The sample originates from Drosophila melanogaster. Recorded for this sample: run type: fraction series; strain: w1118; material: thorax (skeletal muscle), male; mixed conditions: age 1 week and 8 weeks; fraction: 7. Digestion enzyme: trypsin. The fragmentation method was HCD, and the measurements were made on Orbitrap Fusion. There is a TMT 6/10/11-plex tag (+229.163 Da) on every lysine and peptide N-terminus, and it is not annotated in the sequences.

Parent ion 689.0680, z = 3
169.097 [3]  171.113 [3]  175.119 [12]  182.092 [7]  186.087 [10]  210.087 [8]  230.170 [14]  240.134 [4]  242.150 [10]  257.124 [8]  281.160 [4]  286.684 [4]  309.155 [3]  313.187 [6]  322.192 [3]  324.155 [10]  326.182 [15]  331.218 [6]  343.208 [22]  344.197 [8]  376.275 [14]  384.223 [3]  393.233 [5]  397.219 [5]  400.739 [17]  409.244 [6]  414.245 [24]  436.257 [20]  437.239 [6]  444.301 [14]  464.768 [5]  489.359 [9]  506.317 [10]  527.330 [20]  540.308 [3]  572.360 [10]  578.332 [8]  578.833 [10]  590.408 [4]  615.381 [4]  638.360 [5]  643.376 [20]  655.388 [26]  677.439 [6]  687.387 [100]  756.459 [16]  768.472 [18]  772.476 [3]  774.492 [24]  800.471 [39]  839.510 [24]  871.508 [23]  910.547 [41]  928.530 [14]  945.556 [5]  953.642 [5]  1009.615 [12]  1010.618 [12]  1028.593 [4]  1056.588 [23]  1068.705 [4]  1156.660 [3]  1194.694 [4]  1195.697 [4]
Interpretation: TIQDLAGQVAAIQIAPAR
Estimated probability: 99%
Modified residues: only the fixed ones; Precursor mass error: -3.5 ppm; Bond coverage: 16 of 17; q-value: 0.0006; Protein match: Gag protein (gag, Q967T6); Organism: Drosophila melanogaster; Measured neutral mass: 2064.182 Da; Stretches of unproven order: P16-A17
Peak assignments:
* 175.119 = y1+ +R
* 343.208 = y3+ +PA
* 414.245 = y4+ +A
* 527.330 = y5+ +I
* 655.388 = y6+ +Q
* 768.472 = y7+ +I
* 839.510 = y8+ +A
* 910.547 = y9+ +A
* 1009.615 = y10+ +V
* 1194.694 = y12+ +GQ
* 331.218 = b1+ +T
* 444.301 = b2+ +I
* 572.360 = b3+ +Q
* 687.387 = b4+ +D
* 800.471 = b5+ +L
* 871.508 = b6+ +A
* 928.530 = b7+ +G
* 1056.588 = b8+ +Q
* 326.182 = y3-NH3+
* 397.219 = y4-NH3+
* 638.360 = y6-NH3+
* 772.476 = a5+
* 1028.593 = a8+
* 169.097 = int. AP
* 171.113 = int. VA
* 186.087 = int. GQ
* 240.134 = int. APA
* 242.150 = int. IQ
* 257.124 = int. AGQ
* 313.187 = int. AIQ
* 384.223 = int. AAIQ
* 230.170 = cleaved tag
* 1010.618 = y10+ 13C
* 1195.697 = y12+ 13C